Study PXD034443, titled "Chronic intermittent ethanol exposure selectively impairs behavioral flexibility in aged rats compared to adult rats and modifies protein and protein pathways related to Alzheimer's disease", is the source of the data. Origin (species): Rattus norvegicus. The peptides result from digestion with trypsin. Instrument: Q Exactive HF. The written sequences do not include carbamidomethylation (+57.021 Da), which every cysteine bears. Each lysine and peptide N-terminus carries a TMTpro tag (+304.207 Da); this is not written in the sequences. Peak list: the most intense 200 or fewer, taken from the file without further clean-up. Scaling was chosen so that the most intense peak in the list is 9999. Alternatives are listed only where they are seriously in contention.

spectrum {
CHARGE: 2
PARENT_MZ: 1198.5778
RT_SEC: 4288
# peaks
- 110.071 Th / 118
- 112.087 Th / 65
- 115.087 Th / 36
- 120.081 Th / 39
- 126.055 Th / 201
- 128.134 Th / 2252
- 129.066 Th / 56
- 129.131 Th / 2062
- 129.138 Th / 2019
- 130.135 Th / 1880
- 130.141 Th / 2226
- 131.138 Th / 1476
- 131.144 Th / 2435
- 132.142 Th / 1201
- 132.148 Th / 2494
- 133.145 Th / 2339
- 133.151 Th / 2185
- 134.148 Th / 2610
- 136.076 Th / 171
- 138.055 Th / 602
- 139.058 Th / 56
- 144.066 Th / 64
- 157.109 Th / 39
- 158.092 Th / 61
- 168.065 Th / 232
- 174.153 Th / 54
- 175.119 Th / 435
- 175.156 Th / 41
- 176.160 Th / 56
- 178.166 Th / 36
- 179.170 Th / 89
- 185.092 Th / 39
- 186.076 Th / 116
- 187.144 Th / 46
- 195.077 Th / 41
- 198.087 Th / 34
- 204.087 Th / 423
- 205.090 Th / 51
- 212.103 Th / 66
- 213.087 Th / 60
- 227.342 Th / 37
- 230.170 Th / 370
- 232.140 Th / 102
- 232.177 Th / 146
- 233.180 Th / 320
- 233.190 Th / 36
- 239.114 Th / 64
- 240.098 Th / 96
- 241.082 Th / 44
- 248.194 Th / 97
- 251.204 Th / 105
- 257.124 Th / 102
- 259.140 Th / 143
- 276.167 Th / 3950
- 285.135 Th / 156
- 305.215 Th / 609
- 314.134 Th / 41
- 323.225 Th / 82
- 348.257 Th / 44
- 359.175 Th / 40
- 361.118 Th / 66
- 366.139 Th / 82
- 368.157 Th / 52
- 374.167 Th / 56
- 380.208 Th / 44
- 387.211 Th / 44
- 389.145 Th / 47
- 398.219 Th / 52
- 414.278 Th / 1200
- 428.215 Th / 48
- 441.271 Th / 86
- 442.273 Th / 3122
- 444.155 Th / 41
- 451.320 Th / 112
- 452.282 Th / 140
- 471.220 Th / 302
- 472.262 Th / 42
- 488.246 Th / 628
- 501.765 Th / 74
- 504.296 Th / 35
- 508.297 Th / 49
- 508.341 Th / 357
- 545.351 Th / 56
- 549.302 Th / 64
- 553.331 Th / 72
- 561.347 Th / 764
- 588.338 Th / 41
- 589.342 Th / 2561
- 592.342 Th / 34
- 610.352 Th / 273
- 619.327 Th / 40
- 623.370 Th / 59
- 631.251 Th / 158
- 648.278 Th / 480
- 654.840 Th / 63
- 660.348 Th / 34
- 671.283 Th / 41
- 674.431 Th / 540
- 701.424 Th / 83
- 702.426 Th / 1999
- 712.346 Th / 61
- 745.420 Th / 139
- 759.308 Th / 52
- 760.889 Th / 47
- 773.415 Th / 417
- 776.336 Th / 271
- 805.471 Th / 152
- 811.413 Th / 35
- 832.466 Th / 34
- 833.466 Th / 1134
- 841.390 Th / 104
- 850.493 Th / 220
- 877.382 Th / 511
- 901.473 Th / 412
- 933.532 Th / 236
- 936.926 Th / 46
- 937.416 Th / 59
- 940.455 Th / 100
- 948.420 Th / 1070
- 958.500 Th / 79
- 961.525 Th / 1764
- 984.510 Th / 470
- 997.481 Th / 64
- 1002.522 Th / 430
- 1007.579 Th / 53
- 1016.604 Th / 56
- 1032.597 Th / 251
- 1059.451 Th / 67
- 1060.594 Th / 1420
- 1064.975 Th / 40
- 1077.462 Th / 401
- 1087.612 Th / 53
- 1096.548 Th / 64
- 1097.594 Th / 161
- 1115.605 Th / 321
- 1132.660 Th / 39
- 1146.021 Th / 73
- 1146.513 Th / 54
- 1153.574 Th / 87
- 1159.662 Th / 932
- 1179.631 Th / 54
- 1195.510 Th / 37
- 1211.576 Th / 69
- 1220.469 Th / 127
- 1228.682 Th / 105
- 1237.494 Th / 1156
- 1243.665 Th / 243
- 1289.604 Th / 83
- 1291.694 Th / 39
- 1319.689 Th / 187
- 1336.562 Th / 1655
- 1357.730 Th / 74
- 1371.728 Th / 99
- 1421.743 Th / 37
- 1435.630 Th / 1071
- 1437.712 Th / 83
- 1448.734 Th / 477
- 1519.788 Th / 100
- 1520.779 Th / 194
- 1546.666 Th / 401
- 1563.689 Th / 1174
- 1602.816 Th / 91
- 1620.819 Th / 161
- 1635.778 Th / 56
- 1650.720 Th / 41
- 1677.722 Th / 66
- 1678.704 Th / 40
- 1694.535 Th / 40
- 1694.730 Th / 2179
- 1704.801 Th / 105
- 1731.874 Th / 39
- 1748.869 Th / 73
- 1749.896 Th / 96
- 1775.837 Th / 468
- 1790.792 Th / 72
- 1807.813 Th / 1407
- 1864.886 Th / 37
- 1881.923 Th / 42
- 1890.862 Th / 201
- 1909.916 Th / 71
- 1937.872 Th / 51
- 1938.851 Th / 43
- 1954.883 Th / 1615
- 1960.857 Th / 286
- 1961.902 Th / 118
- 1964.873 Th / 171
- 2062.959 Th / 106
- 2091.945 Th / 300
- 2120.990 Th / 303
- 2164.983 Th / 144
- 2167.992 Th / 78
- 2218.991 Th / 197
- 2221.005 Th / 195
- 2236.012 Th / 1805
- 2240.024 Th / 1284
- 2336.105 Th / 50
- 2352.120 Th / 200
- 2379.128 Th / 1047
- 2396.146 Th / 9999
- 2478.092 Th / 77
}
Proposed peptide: HFIMQVVCEATQCPDTR - 99%
Elemental formula: C95[13C]7H163N27[15N]2O31S3
Calculated mass: 2395.1407 Da
Error: +0.1 ppm
Matched intensity: 80%
Bond coverage: 15 of 16
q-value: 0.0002
Explained peaks:
- 175.119: y1
- 276.167: y2
- 488.246: y4
- 648.278: y5
- 776.336: y6
- 877.382: y7
- 948.420: y8
- 1077.462: y9
- 1237.494: y10
- 1336.562: y11
- 1435.630: y12
- 1563.689: y13
- 1694.730: y14
- 1807.813: y15
- 1954.883: y16
- 442.273: b1
- 589.342: b2
- 702.426: b3
- 833.466: b4
- 961.525: b5
- 1060.594: b6
- 1159.662: b7
- 1319.689: b8
- 660.348: b8++
- 1448.734: b9
- 1620.819: b11
- 1748.869: b12
- 2120.990: b15
- 157.109: y1-H2O
- 158.092: y1-NH3
- 259.140: y2-NH3
- 374.167: y3-NH3
- 471.220: y4-NH3
- 631.251: y5-NH3
- 759.308: y6-NH3
- 1059.451: y9-H2O
- 1220.469: y10-NH3
- 1546.666: y13-NH3
- 1790.792: y15-NH3
- 1937.872: y16-NH3
- 1602.816: b11-H2O
- 414.278: a1
- 561.347: a2
- 674.431: a3
- 805.471: a4
- 933.532: a5
- 1032.597: a6
- 1291.694: a8
- 2396.146: parent
- 185.092: internal-PD-CO
- 213.087: internal-PD
- 314.134: internal-PDT
- 359.175: internal-MQV
- 361.118: internal-CEA
- 472.262: internal-IMQV
- 110.071: imm. H
- 112.087: imm. R-NH3
- 120.081: imm. F
- 305.215: whole tag
- 128.134: reporter
- 129.131: reporter
- 129.138: reporter
- 130.135: reporter
- 130.141: reporter
- 131.138: reporter
- 131.144: reporter
- 132.142: reporter
- 132.148: reporter
- 133.145: reporter
- 133.151: reporter
- 134.148: reporter